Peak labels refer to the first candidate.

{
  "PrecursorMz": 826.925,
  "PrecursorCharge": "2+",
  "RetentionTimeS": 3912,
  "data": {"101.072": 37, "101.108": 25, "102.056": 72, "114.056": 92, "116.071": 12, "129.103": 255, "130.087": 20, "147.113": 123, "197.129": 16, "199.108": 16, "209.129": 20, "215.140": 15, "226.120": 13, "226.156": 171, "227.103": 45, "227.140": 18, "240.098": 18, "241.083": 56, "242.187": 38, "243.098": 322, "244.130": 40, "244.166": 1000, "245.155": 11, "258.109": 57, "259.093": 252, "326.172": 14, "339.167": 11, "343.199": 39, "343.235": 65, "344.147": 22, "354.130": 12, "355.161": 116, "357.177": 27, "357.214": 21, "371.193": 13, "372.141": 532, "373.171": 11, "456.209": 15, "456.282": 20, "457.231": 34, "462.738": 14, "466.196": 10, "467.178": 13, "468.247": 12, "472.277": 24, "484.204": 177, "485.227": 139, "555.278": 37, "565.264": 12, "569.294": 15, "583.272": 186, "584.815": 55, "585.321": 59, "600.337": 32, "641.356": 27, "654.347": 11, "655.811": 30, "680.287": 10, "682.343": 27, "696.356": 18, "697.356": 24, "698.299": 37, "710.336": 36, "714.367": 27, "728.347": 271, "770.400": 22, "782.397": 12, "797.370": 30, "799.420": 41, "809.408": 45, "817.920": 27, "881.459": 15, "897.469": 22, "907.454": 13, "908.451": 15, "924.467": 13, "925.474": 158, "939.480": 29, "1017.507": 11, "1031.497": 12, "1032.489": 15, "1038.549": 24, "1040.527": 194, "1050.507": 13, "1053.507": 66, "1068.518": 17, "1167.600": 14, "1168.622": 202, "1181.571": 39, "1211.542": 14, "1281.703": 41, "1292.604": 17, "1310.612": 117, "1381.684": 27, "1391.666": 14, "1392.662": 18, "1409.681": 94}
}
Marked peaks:
y1 +K	147.113
y2 +P	244.166
y3 +V	343.235
y4 +E	472.277
y5 +Q	600.337
y8 +VPE	925.474
b6	728.347
b8 +VP	924.467
b8 2+	462.738
b9 +E	1053.507
b10 +Q	1181.571
b11 +E	1310.612
b11 2+	655.811
b12 +V	1409.681
y1-H2O	129.103
y1-NH3	130.087
y2-H2O	226.156
y2-NH3	227.140
y8-NH3	908.451
b6-H2O	710.336
b7-H2O	809.408
b8-NH3	907.454
b11-H2O	1292.604
b12-H2O	1391.666
b12-NH3	1392.662
b12-H2O 2+	696.356
a12	1381.684
precursor-H2O 2+	817.920
int. QEV-H2O	339.167
int. PEQ	355.161
int. QEV	357.177
int. PEQEV	583.272
imm(Q)	101.072
imm(K)	101.108
imm(E)	102.056
Top candidate: [+43.0058]-AEEIKNVPEQEVPK (prob. 90%)
Molecular formula: C71H117N19O26 | Calculated mass: 1651.8417 Da | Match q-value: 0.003 | Precursor neutral mass: 1651.835 Da | Order not fixed by the main ion series: A1-N6, V7-P8

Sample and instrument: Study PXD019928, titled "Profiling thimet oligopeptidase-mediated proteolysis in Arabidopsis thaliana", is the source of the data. Source organism: Arabidopsis thaliana. Label-free peptidomics compares the endogenous leaf peptidome of wild-type Arabidopsis (Col-0) with a top1top2 thimet oligopeptidase double knockout to find putative TOP substrates in vivo. Three biological replicates per genotype were grown for 6 weeks and leaves harvested. Sample details: strain: Col-0; material: leaf (rosette); genotype: wild type; time: 6 weeks; extract: TCA/acetone extract, SCX peptide enrichment. The digest was prepared with trypsin. MS/MS acquired on Q Exactive HF-X.